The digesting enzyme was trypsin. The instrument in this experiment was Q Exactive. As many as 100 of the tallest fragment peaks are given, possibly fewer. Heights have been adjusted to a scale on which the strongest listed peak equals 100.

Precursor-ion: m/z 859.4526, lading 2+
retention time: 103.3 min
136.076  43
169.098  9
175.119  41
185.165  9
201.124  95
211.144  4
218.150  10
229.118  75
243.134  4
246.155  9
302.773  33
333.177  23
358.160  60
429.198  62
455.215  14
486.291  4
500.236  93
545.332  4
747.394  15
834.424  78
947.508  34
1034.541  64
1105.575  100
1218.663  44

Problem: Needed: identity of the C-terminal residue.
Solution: Lysine [K].

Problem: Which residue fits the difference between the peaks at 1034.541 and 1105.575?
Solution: The gap is 71.034, which matches alanine (A), residue mass 71.037.

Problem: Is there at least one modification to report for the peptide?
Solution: No.

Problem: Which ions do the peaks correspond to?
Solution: 218.150 (y_2+) | 333.177 (y_3+) | 545.332 (y_5+) | 747.394 (y_7+) | 834.424 (y_8+) | 947.508 (y_9+) | 1034.541 (y_10+) | 1105.575 (y_11+) | 1218.663 (y_12+) | 229.118 (b_2+) | 358.160 (b_3+) | 429.198 (b_4+) | 500.236 (b_5+) | 201.124 (a_2+) | 243.134 (int. LE)

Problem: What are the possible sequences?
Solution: DLEAAIASISSDLVDAK, 99%

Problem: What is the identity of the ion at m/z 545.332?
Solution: m/z 545.332 is due to y_5+, that is, the last 5 residues (LVDAK), charge 1+.